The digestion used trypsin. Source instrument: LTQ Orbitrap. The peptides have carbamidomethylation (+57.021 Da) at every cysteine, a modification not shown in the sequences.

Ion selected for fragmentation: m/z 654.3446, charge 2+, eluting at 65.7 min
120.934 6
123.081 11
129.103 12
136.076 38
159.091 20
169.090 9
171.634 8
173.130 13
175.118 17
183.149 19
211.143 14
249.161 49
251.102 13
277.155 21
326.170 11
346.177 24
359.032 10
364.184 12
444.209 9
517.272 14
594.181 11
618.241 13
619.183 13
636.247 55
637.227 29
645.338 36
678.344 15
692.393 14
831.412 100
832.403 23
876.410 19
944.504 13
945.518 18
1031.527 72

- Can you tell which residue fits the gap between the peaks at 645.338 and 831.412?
  A difference of 186.074 is observed; it matches tryptophan (W), residue mass 186.079.

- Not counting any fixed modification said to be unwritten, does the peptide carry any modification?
  No modification to report.

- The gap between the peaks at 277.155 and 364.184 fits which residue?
  The step is 87.029; serine (S) has residue mass 87.032 and matches it.

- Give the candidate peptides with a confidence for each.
  1. LYSIWQEVNR (prob. 99%)

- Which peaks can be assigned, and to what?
  Imm-Y	136.076
Imm-W	159.091
y1+	175.118
a2+	249.161
int YS	251.102
b2+	277.155
b3-H2O+	346.177
b3+	364.184
y4+	517.272
y5+	645.338
y6+	831.412
y7+	944.504
y8+	1031.527